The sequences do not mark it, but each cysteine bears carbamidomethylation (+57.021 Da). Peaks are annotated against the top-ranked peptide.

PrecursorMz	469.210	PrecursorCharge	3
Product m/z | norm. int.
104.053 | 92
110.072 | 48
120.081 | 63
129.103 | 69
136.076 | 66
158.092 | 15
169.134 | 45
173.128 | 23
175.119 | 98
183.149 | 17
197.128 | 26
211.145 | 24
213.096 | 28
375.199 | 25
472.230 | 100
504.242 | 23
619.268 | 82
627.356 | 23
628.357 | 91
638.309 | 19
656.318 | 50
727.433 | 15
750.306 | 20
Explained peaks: 175.119 y(1), 375.199 y(3), 504.242 y(4), 619.268 y(5), 750.306 y(6), 472.230 b(3), 656.318 b(5), 158.092 y(1)-NH3, 638.309 b(5)-H2O, 104.053 imm M
Possible sequences: {"RWEPSMDEAER": "99%"}
Modified residues: none
Molecular formula: C58H88N18O21S
Calculated mass: 1404.6092 Da
Explained intensity: 49%
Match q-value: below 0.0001
Residues whose order the peaks leave open: R1-E3, P4-S5, A9-E10

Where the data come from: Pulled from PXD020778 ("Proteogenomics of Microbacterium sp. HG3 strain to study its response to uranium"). Organism(s): Microbacterium sp. The enzyme used for digestion was trypsin. The mass spectrometer was Q Exactive HF.